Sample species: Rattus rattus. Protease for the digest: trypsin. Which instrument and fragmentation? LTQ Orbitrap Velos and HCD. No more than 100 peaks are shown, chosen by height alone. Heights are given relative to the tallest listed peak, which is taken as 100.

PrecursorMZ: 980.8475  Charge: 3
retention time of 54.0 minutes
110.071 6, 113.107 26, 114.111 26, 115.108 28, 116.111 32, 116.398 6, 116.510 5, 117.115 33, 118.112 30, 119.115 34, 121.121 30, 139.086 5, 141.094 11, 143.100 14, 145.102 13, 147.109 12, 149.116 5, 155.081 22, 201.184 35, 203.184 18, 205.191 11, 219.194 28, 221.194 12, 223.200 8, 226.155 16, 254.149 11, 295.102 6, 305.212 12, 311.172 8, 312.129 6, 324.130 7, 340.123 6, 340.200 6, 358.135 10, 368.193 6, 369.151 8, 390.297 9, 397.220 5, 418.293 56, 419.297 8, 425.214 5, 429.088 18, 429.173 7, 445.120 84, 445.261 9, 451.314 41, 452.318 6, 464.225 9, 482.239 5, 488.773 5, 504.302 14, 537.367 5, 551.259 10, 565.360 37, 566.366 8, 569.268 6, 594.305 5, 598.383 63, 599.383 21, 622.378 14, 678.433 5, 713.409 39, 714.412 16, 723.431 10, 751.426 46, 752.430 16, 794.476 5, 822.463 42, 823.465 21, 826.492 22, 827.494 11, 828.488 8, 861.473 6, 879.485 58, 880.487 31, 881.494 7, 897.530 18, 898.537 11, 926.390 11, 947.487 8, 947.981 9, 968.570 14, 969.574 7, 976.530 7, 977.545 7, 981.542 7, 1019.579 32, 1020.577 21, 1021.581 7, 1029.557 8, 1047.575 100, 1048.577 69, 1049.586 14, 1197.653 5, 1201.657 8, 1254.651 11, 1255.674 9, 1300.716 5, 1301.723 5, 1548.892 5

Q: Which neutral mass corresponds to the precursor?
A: 2939.521 Da, where the mass equals 3 times (m/z − 1.00728).

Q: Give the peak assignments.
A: 451.314: y1 | 598.383: y2 | 713.409: y3 | 826.492: y4 | 897.530: y5 | 968.570: y6 | 1197.653: y9 | 1254.651: y10 | 947.487: y19^2+ | 418.293: b1 | 565.360: b2 | 622.378: b3 | 751.426: b4 | 822.463: b5 | 879.485: b6 | 976.530: b7 | 1047.575: b8 | 1201.657: b10 | 1300.716: b11 | 861.473: b6-H2O | 1029.557: b8-H2O | 390.297: a1 | 537.367: a2 | 723.431: a4 | 794.476: a5 | 1019.579: a8 | 155.081: int(GP) | 254.149: int(PGV) | 311.172: int(PGVG) | 368.193: int(PGVGG) | 425.214: int(PGVGGG) | 305.212: cleaved tag | 113.107: tag reporter | 114.111: tag reporter | 115.108: tag reporter | 116.111: tag reporter | 117.115: tag reporter | 118.112: tag reporter | 119.115: tag reporter | 121.121: tag reporter | 419.297: b1 13C | 452.318: y1 13C | 566.366: b2 13C | 599.383: y2 13C | 714.412: y3 13C | 752.430: b4 13C | 823.465: b5 13C | 827.494: y4 13C | 828.488: y4 13C2 | 880.487: b6 13C | 881.494: b6 13C2 | 898.537: y5 13C | 947.981: y19^2+ 13C | 969.574: y6 13C | 977.545: b7 13C | 1020.577: a8 13C | 1021.581: a8 13C2 | 1048.577: b8 13C | 1049.586: b8 13C2 | 1255.674: y10 13C | 1301.723: b11 13C

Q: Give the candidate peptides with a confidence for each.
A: [iTRAQ8plex]-LFGEAGPAPGVGGGGSAGGGDAALDFK[iTRAQ8plex]
How sure: very strong, 99%

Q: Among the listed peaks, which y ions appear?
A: y1, y2, y3, y4, y5, y6, y9, y10 and y19.

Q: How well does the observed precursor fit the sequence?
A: The computed m/z is 980.8486; the error is therefore -1.1 ppm.

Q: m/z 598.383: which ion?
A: The ion y2 gives the peak at m/z 598.383; it corresponds to the last 2 residues (FK), charge 1+.

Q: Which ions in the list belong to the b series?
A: b1, b2, b3, b4, b5, b6, b7, b8, b10 and b11.